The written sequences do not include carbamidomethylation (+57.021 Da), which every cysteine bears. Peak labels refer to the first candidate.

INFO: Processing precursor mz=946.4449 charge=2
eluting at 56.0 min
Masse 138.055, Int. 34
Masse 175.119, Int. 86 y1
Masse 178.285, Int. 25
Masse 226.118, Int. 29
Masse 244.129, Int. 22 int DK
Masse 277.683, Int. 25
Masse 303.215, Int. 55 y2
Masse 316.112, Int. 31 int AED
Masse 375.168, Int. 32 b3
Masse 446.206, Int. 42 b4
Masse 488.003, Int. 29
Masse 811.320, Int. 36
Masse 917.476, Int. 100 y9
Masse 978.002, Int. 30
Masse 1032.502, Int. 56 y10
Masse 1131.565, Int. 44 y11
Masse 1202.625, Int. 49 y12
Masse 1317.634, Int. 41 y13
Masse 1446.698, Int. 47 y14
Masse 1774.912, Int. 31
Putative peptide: MDKAEDAVDAAAASNEKR
Posterior probability: 99%
Competing matches: nothing close
Chemical formula: C75H126N24O31S; Matched intensity: 72%; Bond coverage: 9 of 17; Source protein: Fungal lipase-type domain-containing protein (CHLRE_09g390615v5, A0A2K3DE56); Protein positions: 402-419; Order taken from the database: M1-K3, A10-E16

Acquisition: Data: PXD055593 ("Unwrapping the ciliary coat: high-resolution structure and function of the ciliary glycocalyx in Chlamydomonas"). The sample originates from Chlamydomonas reinhardtii. The sample: strain: M32; genotype: wild type; material: isolated cilia. Digest: trypsin. For these measurements the instrument was Q Exactive HF and fragmentation was done by HCD.